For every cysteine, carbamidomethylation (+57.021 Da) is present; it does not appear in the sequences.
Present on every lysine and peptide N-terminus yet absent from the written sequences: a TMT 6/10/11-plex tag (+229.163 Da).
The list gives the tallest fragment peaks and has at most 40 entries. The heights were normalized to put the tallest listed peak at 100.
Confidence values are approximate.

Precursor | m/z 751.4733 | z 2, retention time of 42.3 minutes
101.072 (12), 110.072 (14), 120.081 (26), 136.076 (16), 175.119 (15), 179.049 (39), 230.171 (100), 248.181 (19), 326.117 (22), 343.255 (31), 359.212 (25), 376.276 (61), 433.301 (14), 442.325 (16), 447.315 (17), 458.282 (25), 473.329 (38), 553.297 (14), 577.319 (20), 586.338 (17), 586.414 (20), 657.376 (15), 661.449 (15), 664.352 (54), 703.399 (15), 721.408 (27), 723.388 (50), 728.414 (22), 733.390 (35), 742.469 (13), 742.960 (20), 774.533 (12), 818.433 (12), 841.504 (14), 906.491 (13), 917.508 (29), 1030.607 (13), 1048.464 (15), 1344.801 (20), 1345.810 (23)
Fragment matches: {"imm Q": 101.07, "whole tag": 230.17, "b1": 359.21, "y1": 376.28, "y2": 447.32, "b2": 458.28, "b3": 586.34, "b4": 657.38, "y4": 661.45, "b5": 728.41, "precursor-18(2+)": 742.47, "precursor-17(2+)": 742.96, "y5": 774.53, "b6": 841.50}
Top candidate: EVQAALTLAK 99%
Formula: C62[13C]8H122N14[15N]2O19
Calculated mass: 1500.9281 Da
Precursor error: +2.6 ppm
Backbone bonds with an ion: 8 of 9
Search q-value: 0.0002
Taxon: Rattus norvegicus
Precursor neutral mass: 1500.932 Da
Order not fixed by the main ion series: T7-L8

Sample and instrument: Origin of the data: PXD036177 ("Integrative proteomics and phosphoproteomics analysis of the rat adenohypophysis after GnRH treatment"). Organism of origin: Rattus norvegicus. Recorded for this sample: material: adenohypophysis; multiplexed conditions: negative control and GnRH (gonadorelin) treated. Proteins were subjected to digestion with trypsin. Instrument and fragmentation method: Q Exactive HF, HCD.